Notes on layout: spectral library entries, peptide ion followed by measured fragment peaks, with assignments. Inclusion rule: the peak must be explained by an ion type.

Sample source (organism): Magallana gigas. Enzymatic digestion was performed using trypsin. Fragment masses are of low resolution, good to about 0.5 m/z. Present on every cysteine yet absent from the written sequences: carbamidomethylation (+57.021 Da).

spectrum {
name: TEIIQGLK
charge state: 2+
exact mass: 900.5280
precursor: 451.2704
Peak m/z,I(rel),annotation
203.1,0.155,a2
231.1,0.418,b2
317.3,0.067,y3
344.2,0.123,b3
442.1,0.578,prec-H2O 2+
558.4,0.287,y5
559.4,0.058,y5 isotope
671.5,1.000,y6
672.5,0.224,y6 isotope
755.5,0.056,b7
}
Est. probability: 99%

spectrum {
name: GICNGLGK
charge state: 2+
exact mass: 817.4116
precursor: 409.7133
Peak m/z,I(rel),annotation
143.1,0.191,a2
171.1,0.157,b2
204.1,0.075,y2
324.9,0.332,y6 2+
331.3,0.086,b3
374.3,0.058,y4
381.5,0.026,y7 2+
401.0,0.237,prec-H2O 2+
488.3,0.127,y5
489.3,0.027,y5 isotope
598.2,0.074,b6-NH3
599.3,0.014,b6-NH3 isotope
615.4,0.022,b6
648.3,1.000,y6
649.3,0.274,y6 isotope
}
Est. probability: 99%

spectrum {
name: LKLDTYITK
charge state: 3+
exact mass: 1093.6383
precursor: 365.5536
Peak m/z,I(rel),annotation
129.1,0.210,y1-H2O
136.1,0.114,imm. Y
147.1,0.256,y1
181.2,0.145,y3 2+
248.3,0.455,y2
262.8,0.319,y4 2+
277.4,0.216,b5-H2O 2+
286.3,0.165,b5 2+
313.3,0.086,y5 2+
337.3,0.099,b3-H2O
359.7,1.000,prec-H2O 3+
361.3,0.242,y3
418.5,0.137,y7-H2O 2+
427.5,0.236,y7 2+
482.5,0.120,y8-H2O 2+
491.5,0.424,y8 2+
524.3,0.277,y4
571.3,0.232,b5
734.4,0.154,b6
}
Est. probability: 99%

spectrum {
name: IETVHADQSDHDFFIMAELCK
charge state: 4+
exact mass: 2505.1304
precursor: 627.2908
Peak m/z,I(rel),annotation
376.3,0.116,y6 2+
420.3,0.077,y3
549.3,0.183,y4
550.2,0.054,y4 isotope
620.3,0.330,y5
621.2,0.076,y5 isotope
653.4,0.084,b17 3+
748.6,0.087,b13 2+
751.4,0.309,y6
752.4,0.113,y6 isotope
755.6,0.170,y19 3+
822.1,0.837,b14 2+
864.5,0.056,y7
878.6,1.000,b15 2+
944.1,0.274,b16 2+
979.6,0.060,b17 2+
}
Est. probability: 99%